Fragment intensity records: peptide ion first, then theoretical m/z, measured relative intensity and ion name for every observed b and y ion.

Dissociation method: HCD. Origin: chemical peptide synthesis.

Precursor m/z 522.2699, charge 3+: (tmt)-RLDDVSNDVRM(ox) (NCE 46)
mz[166.053]=0.080 <y1+>
mz[193.639]=0.170 <b1++>
mz[250.181]=0.020 <b2++>
mz[307.695]=0.780 <b3++>
mz[365.208]=1.000 <b4++>
mz[386.271]=0.070 <b1+>
mz[414.742]=0.060 <b5++>
mz[421.223]=0.080 <y3+>
mz[458.258]=0.170 <b6++>
mz[499.355]=0.030 <b2+>
mz[515.280]=0.220 <b7++>
mz[572.793]=0.750 <b8++>
mz[614.382]=0.100 <b3+>
mz[622.328]=0.020 <b9++>
mz[729.409]=0.210 <b4+>
mz[828.478]=0.050 <b5+>
mz[915.510]=0.050 <b6+>
mz[1029.553]=0.030 <b7+>
mz[1144.580]=0.100 <b8+>

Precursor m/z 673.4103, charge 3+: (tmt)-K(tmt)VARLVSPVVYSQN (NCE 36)
mz[133.061]=0.140 <y1+>
mz[261.119]=0.090 <y2+>
mz[348.151]=0.060 <y3+>
mz[457.321]=0.030 <b4++>
mz[511.215]=0.020 <y4+>
mz[513.863]=0.020 <b5++>
mz[563.397]=0.050 <b6++>
mz[587.428]=0.020 <b1+>
mz[606.913]=0.120 <b7++>
mz[655.440]=0.080 <b8++>
mz[704.974]=1.000 <b9++>
mz[754.508]=0.790 <b10++>
mz[836.040]=0.170 <b11++>
mz[879.556]=0.070 <b12++>
mz[943.585]=0.010 <b13++>

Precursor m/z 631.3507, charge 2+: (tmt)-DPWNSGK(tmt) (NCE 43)
mz[345.197]=1.000 <b1+>
mz[376.276]=0.230 <y1+>
mz[433.297]=0.160 <y2+>
mz[442.250]=0.110 <b2+>
mz[520.329]=0.230 <y3+>
mz[628.329]=0.050 <b3+>
mz[634.372]=0.220 <y4+>
mz[742.372]=0.070 <b4+>
mz[820.451]=0.070 <y5+>
mz[829.404]=0.020 <b5+>
mz[917.504]=0.200 <y6+>

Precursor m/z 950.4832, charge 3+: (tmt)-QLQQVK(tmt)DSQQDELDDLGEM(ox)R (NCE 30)
mz[175.119]=0.100 <y1+>
mz[322.154]=0.170 <y2+>
mz[358.229]=0.180 <b1+>
mz[471.313]=0.080 <b2+>
mz[592.382]=0.160 <b6++>
mz[599.371]=0.100 <b3+>
mz[621.302]=0.460 <y5+>
mz[649.895]=0.760 <b7++>
mz[693.411]=0.090 <b8++>
mz[727.430]=0.060 <b4+>
mz[736.329]=0.170 <y6+>
mz[757.441]=0.170 <b9++>
mz[821.470]=0.170 <b10++>
mz[826.498]=0.060 <b5+>
mz[851.356]=0.060 <y7+>
mz[878.983]=0.460 <b11++>
mz[943.505]=0.190 <b12++>
mz[964.440]=0.050 <y8+>
mz[1000.047]=0.130 <b13++>
mz[1012.476]=0.050 <y15++>
mz[1057.560]=0.450 <b14++>
mz[1093.483]=0.130 <y9+>
mz[1115.074]=1.000 <b15++>
mz[1171.616]=0.150 <b16++>
mz[1190.068]=0.060 <y18++>
mz[1200.126]=0.070 <b17++>
mz[1246.610]=0.160 <y19++>
mz[1264.648]=0.330 <b18++>
mz[1338.165]=0.070 <b19++>
mz[1551.659]=0.100 <y13+>

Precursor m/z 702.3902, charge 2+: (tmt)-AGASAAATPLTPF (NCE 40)
mz[166.086]=0.070 <y1+>
mz[263.139]=1.000 <y2+>
mz[301.207]=0.130 <b1+>
mz[358.229]=0.060 <b2+>
mz[364.187]=0.070 <y3+>
mz[429.266]=0.120 <b3+>
mz[516.298]=0.190 <b4+>
mz[587.335]=0.440 <b5+>
mz[658.372]=0.590 <b6+>
mz[729.409]=0.530 <b7+>
mz[830.457]=0.310 <b8+>
mz[1040.594]=0.030 <b10+>

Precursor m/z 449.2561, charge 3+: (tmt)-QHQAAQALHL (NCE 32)
mz[132.102]=0.020 <y1+>
mz[248.147]=0.170 <b2++>
mz[269.161]=0.790 <y2+>
mz[312.177]=1.000 <b3++>
mz[347.695]=0.500 <b4++>
mz[358.229]=0.480 <b1+>
mz[382.245]=0.100 <y3+>
mz[383.214]=0.340 <b5++>
mz[447.243]=0.940 <b6++>
mz[453.282]=0.120 <y4+>
mz[482.762]=0.760 <b7++>
mz[495.288]=0.900 <b2+>
mz[539.304]=0.050 <b8++>
mz[581.341]=0.050 <y5+>
mz[623.346]=0.060 <b3+>
mz[652.378]=0.140 <y6+>
mz[694.383]=0.040 <b4+>
mz[723.415]=0.150 <y7+>
mz[765.421]=0.090 <b5+>
mz[851.473]=0.010 <y8+>
mz[893.479]=0.010 <b6+>
mz[964.516]=0.030 <b7+>
mz[1077.600]=0.010 <b8+>

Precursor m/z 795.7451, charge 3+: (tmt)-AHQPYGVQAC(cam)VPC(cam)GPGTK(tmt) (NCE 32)
mz[283.666]=0.040 <b3++>
mz[301.207]=0.020 <b1+>
mz[316.202]=0.040 <y4++>
mz[332.192]=0.020 <b4++>
mz[376.276]=0.130 <y1+>
mz[413.724]=0.030 <b5++>
mz[424.729]=0.040 <y6++>
mz[438.266]=0.070 <b2+>
mz[442.235]=0.200 <b6++>
mz[473.255]=0.400 <y7++>
mz[477.323]=0.040 <y2+>
mz[491.769]=0.230 <b7++>
mz[522.789]=0.050 <y8++>
mz[534.345]=0.040 <y3+>
mz[555.798]=0.420 <b8++>
mz[566.325]=0.320 <b3+>
mz[591.317]=0.360 <b9++>
mz[631.398]=0.200 <y4+>
mz[671.332]=0.190 <b10++>
mz[688.419]=0.320 <y5+>
mz[720.866]=0.050 <b11++>
mz[826.441]=0.060 <b5+>
mz[848.450]=0.110 <y6+>
mz[883.462]=0.060 <b6+>
mz[945.503]=1.000 <y7+>
mz[982.531]=0.160 <b7+>
mz[1044.571]=0.060 <y8+>
mz[1110.589]=0.050 <b8+>
mz[1181.626]=0.050 <b9+>
mz[1204.602]=0.030 <y9+>
mz[1275.639]=0.030 <y10+>
mz[1341.657]=0.060 <b10+>
mz[1440.726]=0.100 <b11+>

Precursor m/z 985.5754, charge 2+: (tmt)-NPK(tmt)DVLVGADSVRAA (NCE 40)
mz[317.193]=0.080 <y3+>
mz[344.213]=0.660 <b1+>
mz[416.262]=0.050 <y4+>
mz[503.294]=1.000 <y5+>
mz[612.889]=0.090 <b7++>
mz[618.321]=0.050 <y6+>
mz[641.400]=0.110 <b8++>
mz[676.919]=0.050 <b9++>
mz[734.432]=0.300 <b10++>
mz[746.379]=0.130 <y8+>
mz[777.948]=0.060 <b11++>
mz[813.972]=0.320 <y14++>
mz[845.448]=0.080 <y9+>
mz[913.551]=0.400 <b4+>
mz[958.532]=0.100 <y10+>
mz[1012.619]=0.100 <b5+>
mz[1057.600]=0.550 <y11+>
mz[1125.703]=0.080 <b6+>
mz[1172.627]=0.090 <y12+>
mz[1467.857]=0.060 <b10+>
mz[1626.938]=0.090 <y14+>

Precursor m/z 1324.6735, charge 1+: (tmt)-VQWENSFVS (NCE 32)
mz[329.239]=0.450 <b1+>
mz[457.297]=1.000 <b2+>
mz[643.377]=0.440 <b3+>
mz[772.419]=0.900 <b4+>
mz[886.462]=0.720 <b5+>
mz[973.494]=0.810 <b6+>
mz[1120.562]=0.920 <b7+>
mz[1219.631]=0.620 <b8+>

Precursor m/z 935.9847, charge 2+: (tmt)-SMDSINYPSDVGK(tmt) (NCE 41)
mz[317.202]=0.300 <b1+>
mz[376.276]=0.180 <y1+>
mz[433.297]=0.360 <y2+>
mz[448.243]=0.120 <b2+>
mz[532.366]=0.360 <y3+>
mz[563.270]=1.000 <b3+>
mz[647.393]=0.080 <y4+>
mz[650.302]=0.560 <b4+>
mz[734.425]=0.060 <y5+>
mz[763.386]=0.180 <b5+>
mz[831.477]=0.320 <y6+>
mz[877.429]=0.360 <b6+>
mz[994.541]=0.050 <y7+>
mz[1040.492]=0.060 <b7+>
mz[1108.584]=0.030 <y8+>
mz[1339.604]=0.020 <b10+>

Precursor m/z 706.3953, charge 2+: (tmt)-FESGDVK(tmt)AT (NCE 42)
mz[377.239]=0.310 <b1+>
mz[506.281]=0.340 <b2+>
mz[548.361]=0.200 <y3+>
mz[593.313]=0.120 <b3+>
mz[611.348]=0.140 <b7++>
mz[646.866]=0.040 <b8++>
mz[647.429]=0.270 <y4+>
mz[650.335]=0.080 <b4+>
mz[762.456]=0.030 <y5+>
mz[765.362]=1.000 <b5+>
mz[819.477]=0.040 <y6+>
mz[864.430]=0.160 <b6+>
mz[906.509]=0.080 <y7+>
mz[1035.552]=0.070 <y8+>